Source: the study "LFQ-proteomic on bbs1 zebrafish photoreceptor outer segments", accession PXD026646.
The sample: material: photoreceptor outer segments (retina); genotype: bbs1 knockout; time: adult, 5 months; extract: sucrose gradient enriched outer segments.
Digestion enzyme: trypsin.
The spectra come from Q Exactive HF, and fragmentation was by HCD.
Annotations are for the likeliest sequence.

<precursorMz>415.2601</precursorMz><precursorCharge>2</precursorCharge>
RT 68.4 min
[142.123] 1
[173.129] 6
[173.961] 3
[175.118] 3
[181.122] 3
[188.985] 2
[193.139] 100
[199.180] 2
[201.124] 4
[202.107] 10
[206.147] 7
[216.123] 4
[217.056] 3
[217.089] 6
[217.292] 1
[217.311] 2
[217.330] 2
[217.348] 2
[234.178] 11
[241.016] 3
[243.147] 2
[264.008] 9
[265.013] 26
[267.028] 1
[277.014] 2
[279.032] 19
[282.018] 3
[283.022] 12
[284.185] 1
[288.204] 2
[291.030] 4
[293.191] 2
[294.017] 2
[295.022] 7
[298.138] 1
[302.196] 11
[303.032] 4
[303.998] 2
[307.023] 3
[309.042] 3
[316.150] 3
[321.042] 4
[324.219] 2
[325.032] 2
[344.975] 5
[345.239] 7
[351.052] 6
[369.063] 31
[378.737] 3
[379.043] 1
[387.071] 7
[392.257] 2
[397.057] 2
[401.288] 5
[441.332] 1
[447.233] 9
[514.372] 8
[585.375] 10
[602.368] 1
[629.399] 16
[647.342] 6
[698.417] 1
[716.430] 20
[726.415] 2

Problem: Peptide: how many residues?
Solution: Peptide length = 7 residues.

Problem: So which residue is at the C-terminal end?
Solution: Arginine, i.e. R.

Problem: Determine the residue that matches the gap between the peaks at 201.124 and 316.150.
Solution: Taking the difference yields 115.026, in agreement with aspartate (D), residue mass 115.027.

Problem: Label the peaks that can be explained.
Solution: 175.118 y_1 +R, 288.204 y_2 +L, 401.288 y_3 +I, 514.372 y_4 +I, 629.399 y_5 +D, 716.430 y_6 +S, 201.124 b_2 +LS, 316.150 b_3 +D, 698.417 y_6-H2O, 298.138 b_3-H2O, 173.129 a_2

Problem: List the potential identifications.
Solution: {"LSDIILR": 0.98}

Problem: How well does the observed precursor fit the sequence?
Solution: The calculated m/z comes out at 415.2607, for an error of -1.5 ppm.

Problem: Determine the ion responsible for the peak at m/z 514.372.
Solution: The ion y_4 accounts for m/z 514.372: the last 4 residues (IILR), charge 1+.

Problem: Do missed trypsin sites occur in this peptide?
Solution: No, none.

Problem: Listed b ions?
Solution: b2 and b3.